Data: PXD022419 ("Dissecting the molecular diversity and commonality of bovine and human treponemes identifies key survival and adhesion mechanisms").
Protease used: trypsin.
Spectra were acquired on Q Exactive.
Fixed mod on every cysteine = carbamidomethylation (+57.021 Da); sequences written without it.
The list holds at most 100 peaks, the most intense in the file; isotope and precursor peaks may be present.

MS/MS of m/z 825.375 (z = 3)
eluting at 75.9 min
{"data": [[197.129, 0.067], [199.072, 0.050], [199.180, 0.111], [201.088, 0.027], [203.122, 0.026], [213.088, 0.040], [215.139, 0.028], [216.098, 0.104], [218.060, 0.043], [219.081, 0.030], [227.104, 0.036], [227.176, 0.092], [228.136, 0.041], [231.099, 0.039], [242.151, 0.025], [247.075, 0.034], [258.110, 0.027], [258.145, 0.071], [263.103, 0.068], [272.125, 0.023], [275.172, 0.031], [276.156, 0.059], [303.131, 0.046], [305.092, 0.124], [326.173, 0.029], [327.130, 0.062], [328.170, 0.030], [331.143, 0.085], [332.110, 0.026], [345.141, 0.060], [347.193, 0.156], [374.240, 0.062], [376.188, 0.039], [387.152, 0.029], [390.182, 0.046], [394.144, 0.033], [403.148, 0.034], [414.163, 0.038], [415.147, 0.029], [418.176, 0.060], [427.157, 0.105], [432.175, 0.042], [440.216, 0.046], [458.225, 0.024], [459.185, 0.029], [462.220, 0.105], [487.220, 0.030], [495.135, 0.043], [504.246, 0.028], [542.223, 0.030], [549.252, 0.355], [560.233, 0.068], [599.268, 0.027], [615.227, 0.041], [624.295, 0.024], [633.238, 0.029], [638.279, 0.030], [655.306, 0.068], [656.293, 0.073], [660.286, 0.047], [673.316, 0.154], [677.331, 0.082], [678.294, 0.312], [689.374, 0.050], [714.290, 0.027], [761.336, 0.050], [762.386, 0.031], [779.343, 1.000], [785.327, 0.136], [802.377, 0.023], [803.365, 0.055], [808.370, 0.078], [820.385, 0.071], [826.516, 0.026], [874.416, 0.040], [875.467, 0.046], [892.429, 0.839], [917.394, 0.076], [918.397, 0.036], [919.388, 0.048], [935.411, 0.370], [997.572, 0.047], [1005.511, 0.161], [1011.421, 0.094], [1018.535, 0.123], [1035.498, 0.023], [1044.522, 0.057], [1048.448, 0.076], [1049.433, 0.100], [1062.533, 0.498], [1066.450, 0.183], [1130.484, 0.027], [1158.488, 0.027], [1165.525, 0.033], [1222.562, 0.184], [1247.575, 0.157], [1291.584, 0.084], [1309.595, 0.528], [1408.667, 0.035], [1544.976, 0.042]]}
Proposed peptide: TNSEQLFDMVSCGLLTESDAEK (99%)
Modifications: only the fixed ones
Elemental formula: C102H164N26O41S2
Bond coverage: 19 of 21
Protein match: Adenosine deaminase (FUT82_15755, A0A0B7GX90)
Measured neutral mass: 2473.103 Da
Annotated peaks: int. LT-H2O 197.13, b2-NH3 199.07, int. LL-CO 199.18, int. AE 201.09, int. TE-H2O 213.09, int. LT 215.14, b2 216.10, int. CG 218.06, int. DM-CO 219.08, int. LL 227.18, int. TE 231.10, int. QL 242.15, int. DM 247.08, int. EQ 258.11, y2-H2O 258.15, int. FD 263.10, y2 276.16, b3 303.13, int. SCG 305.09, int. SEQ-H2O 327.13, int. CGL 331.14, int. ESD 332.11, int. SEQ 345.14, y3 347.19, int. LFD 376.19, int. FDM 394.14, int. ESDA 403.15, b4-H2O 414.16, b4-NH3 415.15, int. SCGL 418.18, b4 432.18, int. SEQL 458.23, int. NSEQ 459.19, y4 462.22, int. QLFD 504.25, b5-H2O 542.22, y5 549.25, b5 560.23, y12^2+ 655.31, b6-NH3 656.29, y6-H2O 660.29, b6 673.32, y6 678.29, y7-H2O 761.34, y7 779.34, b7-H2O 802.38, b7-NH3 803.37, b7 820.39, y8-H2O 874.42, y8 892.43, b8-H2O 917.39, b8-H2O 13C 918.40, b8 935.41, y9 1005.51, y10-H2O 1044.52, b9-H2O 1048.45, b9-NH3 1049.43, y10 1062.53, b9 1066.45, b10 1165.53, y11 1222.56, y12-H2O 1291.58, y12 1309.60, y13 1408.67